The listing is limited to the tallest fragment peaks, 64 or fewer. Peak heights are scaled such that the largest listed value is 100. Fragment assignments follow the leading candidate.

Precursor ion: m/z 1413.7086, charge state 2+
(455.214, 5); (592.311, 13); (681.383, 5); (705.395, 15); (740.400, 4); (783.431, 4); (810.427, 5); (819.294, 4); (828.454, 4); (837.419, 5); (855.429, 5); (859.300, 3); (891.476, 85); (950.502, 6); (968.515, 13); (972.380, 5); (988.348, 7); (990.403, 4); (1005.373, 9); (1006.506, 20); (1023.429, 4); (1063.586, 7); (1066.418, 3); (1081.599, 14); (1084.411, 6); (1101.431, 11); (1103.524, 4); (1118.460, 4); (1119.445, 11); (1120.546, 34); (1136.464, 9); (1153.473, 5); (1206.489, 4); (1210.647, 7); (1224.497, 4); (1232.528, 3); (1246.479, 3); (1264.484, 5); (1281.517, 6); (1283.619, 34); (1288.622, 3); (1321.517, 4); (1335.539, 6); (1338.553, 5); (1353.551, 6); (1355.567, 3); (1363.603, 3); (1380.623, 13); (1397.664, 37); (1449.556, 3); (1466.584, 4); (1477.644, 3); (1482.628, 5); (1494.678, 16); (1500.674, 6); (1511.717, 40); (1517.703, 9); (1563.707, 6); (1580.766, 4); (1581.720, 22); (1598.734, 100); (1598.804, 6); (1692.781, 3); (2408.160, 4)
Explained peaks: y5 592.311, y6 +L 705.395, y7 +W 891.476, y8 +D 1006.506, y9 +N 1120.546, y10 +Y 1283.619, y11 +N 1397.664, y12 +N 1511.717, y13 +S 1598.734, y20 2408.160, y9-NH3 1103.524, y11-NH3 1380.623, y12-NH3 1494.678, y13-NH3 1581.720, b7-H2O 740.400, b8-H2O 855.429, b9-H2O 968.515, b10-H2O 1081.599, b11-H2O 1210.647, int PELD 455.214, int PELDLI 681.383
Match: GTLFPELDLIESNNYNDWLYANPK
How sure: 0.90
Modifications: none | Theoretical neutral mass: 2825.3548 Da | Error: +16.9 ppm | Explained intensity: 69% | Bond coverage: 10 of 23 | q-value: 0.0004 | Taxon: Clostridioides difficile | Neutral mass: 2825.403 Da

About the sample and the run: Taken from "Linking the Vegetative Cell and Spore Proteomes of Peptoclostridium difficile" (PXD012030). Biological source: Clostridioides difficile 630. Experimental condition: strain: 630; method: 15N metabolic labelling; ZIC-HILIC fractionation; nanoLC FT-ICR MS/MS. Protease for the digest: trypsin.